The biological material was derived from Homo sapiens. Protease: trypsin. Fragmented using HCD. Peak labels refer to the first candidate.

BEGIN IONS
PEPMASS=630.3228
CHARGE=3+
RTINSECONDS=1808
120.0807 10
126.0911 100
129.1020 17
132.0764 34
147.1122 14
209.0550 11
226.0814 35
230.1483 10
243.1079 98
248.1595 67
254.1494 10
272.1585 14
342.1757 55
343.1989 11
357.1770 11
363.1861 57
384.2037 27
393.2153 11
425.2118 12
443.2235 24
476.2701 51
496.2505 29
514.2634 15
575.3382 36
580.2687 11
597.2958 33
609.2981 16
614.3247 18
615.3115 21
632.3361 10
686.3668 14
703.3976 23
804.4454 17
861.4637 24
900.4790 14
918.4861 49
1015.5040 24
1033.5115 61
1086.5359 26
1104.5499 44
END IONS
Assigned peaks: 147.1122 (y1), 248.1595 (y2), 363.1861 (y3), 476.2701 (y4), 575.3382 (y5), 703.3976 (y6), 804.4454 (y7), 861.4637 (y8), 918.4861 (y9), 1033.5115 (y10), 1104.5499 (y11), 243.1079 (b2), 342.1757 (b3), 443.2235 (b4), 514.2634 (b5), 615.3115 (b6), 129.1020 (y1-H2O), 230.1483 (y2-H2O), 686.3668 (y6-NH3), 343.1989 (y6-H2O²⁺), 900.4790 (y9-H2O), 1015.5040 (y10-H2O), 1086.5359 (y11-H2O), 226.0814 (b2-NH3), 425.2118 (b4-H2O), 496.2505 (b5-H2O), 597.2958 (b6-H2O), 384.2037 (b7-H2O²⁺), 254.1494 (int. TK[Acetyl]-H2O), 272.1585 (int. TK[Acetyl]), 357.1770 (int. K[Acetyl]AD), 126.0911 (imm K(ac)-NH3)
Peptide matches:
1) NQVTATK[Acetyl]ADGGTQVIDTK (prob. 0.99)
Formula: C78H133N23O31; Error: -3.8 ppm; Explained intensity: 90%; Order taken from the database: N1-Q2